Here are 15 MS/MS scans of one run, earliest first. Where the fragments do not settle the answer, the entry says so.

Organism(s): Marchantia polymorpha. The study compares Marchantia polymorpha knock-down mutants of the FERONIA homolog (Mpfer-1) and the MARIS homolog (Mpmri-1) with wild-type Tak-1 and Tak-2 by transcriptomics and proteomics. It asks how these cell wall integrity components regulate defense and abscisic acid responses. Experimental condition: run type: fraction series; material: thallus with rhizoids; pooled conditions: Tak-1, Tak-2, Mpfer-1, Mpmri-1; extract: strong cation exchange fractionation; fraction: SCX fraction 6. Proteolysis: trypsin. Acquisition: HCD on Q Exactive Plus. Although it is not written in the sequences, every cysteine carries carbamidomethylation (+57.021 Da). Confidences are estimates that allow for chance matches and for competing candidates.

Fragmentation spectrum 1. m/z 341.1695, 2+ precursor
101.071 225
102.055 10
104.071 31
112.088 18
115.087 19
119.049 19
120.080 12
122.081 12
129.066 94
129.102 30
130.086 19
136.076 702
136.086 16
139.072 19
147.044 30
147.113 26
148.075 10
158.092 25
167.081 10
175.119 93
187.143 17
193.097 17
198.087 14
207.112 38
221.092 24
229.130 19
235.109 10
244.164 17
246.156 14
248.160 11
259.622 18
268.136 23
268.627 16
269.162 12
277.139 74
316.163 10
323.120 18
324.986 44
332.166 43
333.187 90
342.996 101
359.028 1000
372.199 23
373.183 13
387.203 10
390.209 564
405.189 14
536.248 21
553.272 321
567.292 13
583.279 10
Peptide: GAYGSAR (highly likely, 90%)
Monoisotopic mass: 680.3242 Da | Precursor error: +0.4 ppm | Bond coverage: 5 of 6 | Observed mass: 680.324 Da | Order not fixed by the main ion series: G1-A2
Identified fragments:
175.119 y1+
246.156 y2+
333.187 y3+
390.209 y4+
553.272 y5+
277.139 y5++
129.066 b2+
158.092 y1-NH3+
229.130 y2-NH3+
316.163 y3-NH3+
372.199 y4-H2O+
373.183 y4-NH3+
536.248 y5-NH3+
268.136 y5-H2O++
268.627 y5-NH3++
101.071 a2+
332.166 p-H2O++
193.097 YG-CO internal
207.112 AY-CO internal
221.092 YG internal
235.109 AY internal
112.088 R-NH3 immonium
136.076 Y immonium

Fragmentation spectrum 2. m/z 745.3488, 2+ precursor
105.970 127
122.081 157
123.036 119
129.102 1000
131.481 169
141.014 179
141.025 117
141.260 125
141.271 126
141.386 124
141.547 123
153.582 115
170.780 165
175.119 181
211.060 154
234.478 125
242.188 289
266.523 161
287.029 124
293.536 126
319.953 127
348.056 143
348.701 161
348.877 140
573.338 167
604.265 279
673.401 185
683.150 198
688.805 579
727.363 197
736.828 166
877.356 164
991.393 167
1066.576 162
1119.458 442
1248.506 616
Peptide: IKEGANGTDGNEER (highly likely, 95%)
Monoisotopic mass: 1488.6805 Da | Precursor error: +1.7 ppm | Bond coverage: 7 of 13 | Observed mass: 1488.683 Da | Order not fixed by the main ion series: G4-A5, G7-D9, G10-E13
Identified fragments:
175.119 y1+
604.265 y5+
877.356 y8+
991.393 y9+
1119.458 y11+
1248.506 y12+
688.805 y13++
242.188 b2+
736.828 p-NH3++

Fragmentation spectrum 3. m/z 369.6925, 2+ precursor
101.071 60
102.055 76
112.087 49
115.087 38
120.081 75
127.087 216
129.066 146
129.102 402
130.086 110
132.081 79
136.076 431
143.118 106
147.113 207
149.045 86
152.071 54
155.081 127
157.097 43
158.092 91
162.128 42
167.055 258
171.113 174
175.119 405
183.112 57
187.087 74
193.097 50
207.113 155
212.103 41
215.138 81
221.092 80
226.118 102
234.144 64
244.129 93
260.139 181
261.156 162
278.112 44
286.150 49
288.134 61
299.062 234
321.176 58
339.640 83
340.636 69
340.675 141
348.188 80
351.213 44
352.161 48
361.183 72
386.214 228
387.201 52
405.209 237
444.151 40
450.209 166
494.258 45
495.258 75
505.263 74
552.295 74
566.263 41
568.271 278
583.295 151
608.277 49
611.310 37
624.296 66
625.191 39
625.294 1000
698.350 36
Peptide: none found
Observed mass: 737.370 Da

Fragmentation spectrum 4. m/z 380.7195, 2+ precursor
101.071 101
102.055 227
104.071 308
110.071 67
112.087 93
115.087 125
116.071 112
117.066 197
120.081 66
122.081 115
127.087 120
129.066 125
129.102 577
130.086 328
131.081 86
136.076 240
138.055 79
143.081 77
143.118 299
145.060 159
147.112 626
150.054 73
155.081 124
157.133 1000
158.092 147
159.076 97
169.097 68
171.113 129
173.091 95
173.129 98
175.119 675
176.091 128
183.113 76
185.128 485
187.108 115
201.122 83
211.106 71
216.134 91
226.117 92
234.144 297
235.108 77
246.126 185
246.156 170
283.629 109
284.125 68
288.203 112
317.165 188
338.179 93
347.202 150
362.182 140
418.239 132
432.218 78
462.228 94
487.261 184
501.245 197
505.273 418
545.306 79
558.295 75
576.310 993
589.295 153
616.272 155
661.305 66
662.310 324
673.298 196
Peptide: ALASAATR (highly likely, 85%); alternatively another sequence or form (less likely, 15%)
Monoisotopic mass: 759.4239 Da | Precursor error: +0.7 ppm | Bond coverage: 5 of 7 | Observed mass: 759.424 Da | Order not fixed by the main ion series: A1-L2, A6-T7
Identified fragments:
175.119 y1+
347.202 y3+
418.239 y4+
505.273 y5+
576.310 y6+
185.128 b2+
158.092 y1-NH3+
487.261 y5-H2O+
558.295 y6-H2O+
157.133 a2+
112.087 R-NH3 immonium

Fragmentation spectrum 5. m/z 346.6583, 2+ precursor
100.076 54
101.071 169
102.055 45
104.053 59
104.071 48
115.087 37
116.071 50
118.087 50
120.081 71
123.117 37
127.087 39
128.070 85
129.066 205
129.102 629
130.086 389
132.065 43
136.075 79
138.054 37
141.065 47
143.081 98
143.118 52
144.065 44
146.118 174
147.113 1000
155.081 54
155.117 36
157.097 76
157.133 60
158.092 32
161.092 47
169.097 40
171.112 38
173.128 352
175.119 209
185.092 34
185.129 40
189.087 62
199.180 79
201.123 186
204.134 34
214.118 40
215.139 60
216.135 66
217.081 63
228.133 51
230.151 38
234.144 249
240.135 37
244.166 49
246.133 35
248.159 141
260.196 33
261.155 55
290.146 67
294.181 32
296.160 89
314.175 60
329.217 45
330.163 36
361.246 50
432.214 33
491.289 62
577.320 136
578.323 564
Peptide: not identified
Observed mass: 691.302 Da

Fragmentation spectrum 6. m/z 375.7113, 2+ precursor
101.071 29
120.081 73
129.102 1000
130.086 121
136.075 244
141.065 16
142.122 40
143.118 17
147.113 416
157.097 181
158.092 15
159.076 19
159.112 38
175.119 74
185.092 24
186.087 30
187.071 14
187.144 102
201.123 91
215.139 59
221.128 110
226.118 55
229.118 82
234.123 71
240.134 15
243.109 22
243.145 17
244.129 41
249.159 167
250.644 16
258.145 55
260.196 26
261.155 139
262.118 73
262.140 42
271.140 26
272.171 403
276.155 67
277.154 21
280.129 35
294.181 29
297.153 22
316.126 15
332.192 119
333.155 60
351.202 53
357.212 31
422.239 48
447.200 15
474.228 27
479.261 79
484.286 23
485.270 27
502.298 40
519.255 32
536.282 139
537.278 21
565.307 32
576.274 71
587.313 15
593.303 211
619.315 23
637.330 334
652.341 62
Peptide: ITNAGFK (almost certain, 98%)
Monoisotopic mass: 749.4072 Da | Precursor error: +1.1 ppm | Bond coverage: 6 of 6 | Observed mass: 749.408 Da | Order not fixed by the main ion series: none
Identified fragments:
147.113 y1+
294.181 y2+
351.202 y3+
422.239 y4+
536.282 y5+
637.330 y6+
215.139 b2+
129.102 y1-H2O+
130.086 y1-NH3+
277.154 y2-NH3+
519.255 y5-NH3+
619.315 y6-H2O+
187.144 a2+
243.109 NAG internal
120.081 F immonium

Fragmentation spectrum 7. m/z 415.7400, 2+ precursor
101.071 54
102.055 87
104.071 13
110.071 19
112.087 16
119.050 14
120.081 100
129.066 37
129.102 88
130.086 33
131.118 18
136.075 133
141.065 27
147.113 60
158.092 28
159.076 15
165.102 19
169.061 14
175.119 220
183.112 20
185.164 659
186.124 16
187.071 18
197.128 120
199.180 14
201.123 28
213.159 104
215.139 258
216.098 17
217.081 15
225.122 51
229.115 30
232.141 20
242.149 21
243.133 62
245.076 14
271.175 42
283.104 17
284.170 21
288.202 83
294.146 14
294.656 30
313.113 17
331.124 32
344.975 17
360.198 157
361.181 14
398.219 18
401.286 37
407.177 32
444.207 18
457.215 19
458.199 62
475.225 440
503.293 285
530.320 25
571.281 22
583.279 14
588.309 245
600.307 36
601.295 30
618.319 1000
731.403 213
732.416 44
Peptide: VIDSQIR (highly likely, 90%)
Monoisotopic mass: 829.4658 Da | Precursor error: -0.4 ppm | Bond coverage: 5 of 6 | Observed mass: 829.465 Da | Order not fixed by the main ion series: S4-Q5
Identified fragments:
175.119 y1+
288.202 y2+
503.293 y4+
618.319 y5+
731.403 y6+
213.159 b2+
158.092 y1-NH3+
271.175 y2-NH3+
600.307 y5-H2O+
601.295 y5-NH3+
185.164 a2+
216.098 SQ internal
242.149 QI internal
313.113 DSQ-H2O internal
331.124 DSQ internal
444.207 IDSQ internal
101.071 Q immonium
112.087 R-NH3 immonium

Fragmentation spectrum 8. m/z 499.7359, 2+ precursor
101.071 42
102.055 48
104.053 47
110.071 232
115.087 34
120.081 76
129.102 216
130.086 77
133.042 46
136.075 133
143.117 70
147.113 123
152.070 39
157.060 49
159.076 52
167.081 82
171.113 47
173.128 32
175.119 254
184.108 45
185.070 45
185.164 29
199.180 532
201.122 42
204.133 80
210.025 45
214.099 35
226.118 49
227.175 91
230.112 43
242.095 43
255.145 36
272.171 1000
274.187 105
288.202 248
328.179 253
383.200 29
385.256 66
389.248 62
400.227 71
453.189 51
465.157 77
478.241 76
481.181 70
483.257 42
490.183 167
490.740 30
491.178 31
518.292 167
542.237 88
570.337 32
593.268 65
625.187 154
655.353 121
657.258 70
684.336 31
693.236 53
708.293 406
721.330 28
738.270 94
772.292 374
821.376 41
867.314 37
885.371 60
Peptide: LIDDGYM(ox)R (more likely than not, 80%); alternatively another sequence or form (less likely, 20%)
Observed mass: 997.457 Da
Identified fragments:
175.119 y1+
542.237 y4+
657.258 y5+
772.292 y6+
885.371 y7+
227.175 b2+
478.241 y4-CH4SO+
593.268 y5-CH4SO+
708.293 y6-CH4SO+
821.376 y7-CH4SO+
199.180 a2+
104.053 M immonium
136.075 Y immonium

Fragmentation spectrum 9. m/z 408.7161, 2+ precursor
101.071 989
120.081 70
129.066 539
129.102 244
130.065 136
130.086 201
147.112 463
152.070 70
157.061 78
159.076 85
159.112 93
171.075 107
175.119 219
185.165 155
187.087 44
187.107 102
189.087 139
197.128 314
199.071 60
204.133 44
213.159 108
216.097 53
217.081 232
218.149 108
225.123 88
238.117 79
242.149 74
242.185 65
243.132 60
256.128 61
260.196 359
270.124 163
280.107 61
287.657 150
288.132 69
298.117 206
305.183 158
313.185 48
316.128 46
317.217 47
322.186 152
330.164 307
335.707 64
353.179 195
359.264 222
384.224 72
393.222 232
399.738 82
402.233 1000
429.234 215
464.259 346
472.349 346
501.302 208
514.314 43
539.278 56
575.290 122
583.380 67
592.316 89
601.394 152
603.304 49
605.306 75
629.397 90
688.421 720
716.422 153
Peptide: EWVPSAK (highly likely, 90%)
Monoisotopic mass: 815.4178 Da | Precursor error: -0.1 ppm | Bond coverage: 5 of 6 | Observed mass: 815.418 Da | Order not fixed by the main ion series: E1-W2
Identified fragments:
147.112 y1+
218.149 y2+
305.183 y3+
402.233 y4+
501.302 y5+
316.128 b2+
129.102 y1-H2O+
130.086 y1-NH3+
384.224 y4-H2O+
242.149 y5-H2O++
298.117 b2-H2O+
288.132 a2+
238.117 PSA-H2O internal
256.128 PSA internal
Likely co-fragmented peptide: GASEIVLK/2 at m/z 408.74, with b2+ 129.066, b3+ 216.097, y2+ 260.196, y3+ 359.264, y4+ 472.349, y5+ 601.394, y6+ 688.421

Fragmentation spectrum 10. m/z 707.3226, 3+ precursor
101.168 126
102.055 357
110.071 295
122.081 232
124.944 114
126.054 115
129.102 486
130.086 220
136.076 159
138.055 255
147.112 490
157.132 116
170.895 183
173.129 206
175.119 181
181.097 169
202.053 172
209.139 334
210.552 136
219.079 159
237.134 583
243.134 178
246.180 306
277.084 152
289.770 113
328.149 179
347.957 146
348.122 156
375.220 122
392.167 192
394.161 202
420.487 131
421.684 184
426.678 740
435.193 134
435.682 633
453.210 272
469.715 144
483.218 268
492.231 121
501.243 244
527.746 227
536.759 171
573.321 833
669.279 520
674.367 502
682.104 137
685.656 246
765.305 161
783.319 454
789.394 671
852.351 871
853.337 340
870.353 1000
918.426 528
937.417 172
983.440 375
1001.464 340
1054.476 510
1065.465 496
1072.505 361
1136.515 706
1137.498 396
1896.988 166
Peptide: no reliable match
Observed mass: 2118.946 Da

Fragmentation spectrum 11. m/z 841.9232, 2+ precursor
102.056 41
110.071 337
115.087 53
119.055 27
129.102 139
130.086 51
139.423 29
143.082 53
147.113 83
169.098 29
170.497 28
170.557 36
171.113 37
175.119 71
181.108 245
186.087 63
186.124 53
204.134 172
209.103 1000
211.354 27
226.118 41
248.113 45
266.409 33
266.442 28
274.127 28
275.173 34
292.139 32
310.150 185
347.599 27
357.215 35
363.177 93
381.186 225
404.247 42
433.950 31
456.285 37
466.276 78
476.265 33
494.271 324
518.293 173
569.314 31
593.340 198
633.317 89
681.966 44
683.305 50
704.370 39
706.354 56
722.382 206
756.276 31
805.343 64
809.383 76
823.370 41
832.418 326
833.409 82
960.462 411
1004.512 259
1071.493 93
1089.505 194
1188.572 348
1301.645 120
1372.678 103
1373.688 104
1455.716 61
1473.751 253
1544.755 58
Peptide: unassigned
Observed mass: 1681.832 Da

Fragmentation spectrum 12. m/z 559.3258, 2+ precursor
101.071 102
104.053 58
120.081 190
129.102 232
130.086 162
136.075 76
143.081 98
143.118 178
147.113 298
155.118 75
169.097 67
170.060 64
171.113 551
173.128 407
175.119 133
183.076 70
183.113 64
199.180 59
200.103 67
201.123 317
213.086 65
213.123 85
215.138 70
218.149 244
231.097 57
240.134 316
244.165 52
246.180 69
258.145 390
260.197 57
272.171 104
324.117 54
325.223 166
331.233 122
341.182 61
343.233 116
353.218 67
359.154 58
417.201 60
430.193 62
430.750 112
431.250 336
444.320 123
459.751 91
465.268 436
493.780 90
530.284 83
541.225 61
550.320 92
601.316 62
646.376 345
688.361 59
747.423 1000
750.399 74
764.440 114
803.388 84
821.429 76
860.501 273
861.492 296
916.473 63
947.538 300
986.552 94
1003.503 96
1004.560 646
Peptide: IGSLLRVM(ox)GR (less likely, 25%); alternatively another sequence or form (more likely than not, 75%)
Observed mass: 1116.637 Da
Identified fragments:
175.119 y1+
747.423 y6+
860.501 y7+
430.750 y7++
947.538 y8+
1004.560 y9+
171.113 b2+
258.145 b3+
465.268 y8-H2O++
986.552 y9-H2O+
493.780 y9-H2O++
240.134 b3-H2O+
353.218 b4-H2O+
143.118 a2+
550.320 p-H2O++
173.128 SL-CO internal
183.113 SL-H2O internal
201.123 SL internal
104.053 M immonium

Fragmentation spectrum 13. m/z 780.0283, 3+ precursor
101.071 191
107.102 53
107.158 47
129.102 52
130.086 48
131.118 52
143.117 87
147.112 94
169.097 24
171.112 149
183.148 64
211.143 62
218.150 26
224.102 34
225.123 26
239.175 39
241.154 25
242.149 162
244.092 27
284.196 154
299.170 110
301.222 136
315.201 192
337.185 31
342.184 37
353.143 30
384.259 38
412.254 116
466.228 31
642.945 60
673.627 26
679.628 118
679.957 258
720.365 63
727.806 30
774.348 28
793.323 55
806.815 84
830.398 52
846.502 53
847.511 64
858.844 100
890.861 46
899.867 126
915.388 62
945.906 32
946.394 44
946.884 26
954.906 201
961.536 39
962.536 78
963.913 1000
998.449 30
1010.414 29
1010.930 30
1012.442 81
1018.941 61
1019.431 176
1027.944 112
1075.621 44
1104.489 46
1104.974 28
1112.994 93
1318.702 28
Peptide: not identified
Observed mass: 2337.063 Da

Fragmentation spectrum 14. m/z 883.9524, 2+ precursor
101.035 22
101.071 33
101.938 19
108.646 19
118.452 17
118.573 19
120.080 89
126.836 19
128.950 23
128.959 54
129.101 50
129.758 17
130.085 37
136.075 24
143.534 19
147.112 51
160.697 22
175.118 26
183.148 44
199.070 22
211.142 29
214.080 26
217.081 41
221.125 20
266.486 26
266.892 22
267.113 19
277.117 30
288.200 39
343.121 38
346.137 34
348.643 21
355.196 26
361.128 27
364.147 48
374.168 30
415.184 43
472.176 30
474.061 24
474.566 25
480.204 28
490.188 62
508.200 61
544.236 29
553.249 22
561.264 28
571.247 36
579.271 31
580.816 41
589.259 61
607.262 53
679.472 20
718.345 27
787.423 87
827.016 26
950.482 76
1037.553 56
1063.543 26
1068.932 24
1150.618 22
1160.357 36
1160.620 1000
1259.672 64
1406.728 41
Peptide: GSSEFVPLYGLEAELR (highly likely, 90%)
Monoisotopic mass: 1765.8887 Da | Precursor error: +0.9 ppm | Bond coverage: 7 of 15 | Observed mass: 1765.890 Da | Order not fixed by the main ion series: G1-E4, P7-L8, G10-E14
Identified fragments:
175.118 y1+
288.200 y2+
787.423 y7+
950.482 y8+
1160.620 y10+
580.816 y10++
1259.672 y11+
361.128 b4+
508.200 b5+
607.262 b6+
214.080 b3-H2O+
343.121 b4-H2O+
490.188 b5-H2O+
589.259 b6-H2O+
480.204 a5+
579.271 a6+
183.148 PL-CO internal
199.070 SE-H2O internal
211.142 PL internal
217.081 SE internal
277.117 EF internal
346.137 SEF-H2O internal
364.147 SEF internal
120.080 F immonium
136.075 Y immonium

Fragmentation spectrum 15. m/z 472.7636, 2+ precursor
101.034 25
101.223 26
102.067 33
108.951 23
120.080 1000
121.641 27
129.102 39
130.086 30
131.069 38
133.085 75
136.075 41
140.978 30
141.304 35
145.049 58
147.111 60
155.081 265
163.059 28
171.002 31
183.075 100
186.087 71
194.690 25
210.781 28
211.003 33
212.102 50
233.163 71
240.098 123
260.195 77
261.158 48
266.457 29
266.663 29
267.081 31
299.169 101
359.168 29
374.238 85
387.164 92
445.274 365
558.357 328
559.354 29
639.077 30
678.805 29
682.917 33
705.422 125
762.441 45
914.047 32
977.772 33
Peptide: no peptide assigned
Observed mass: 943.513 Da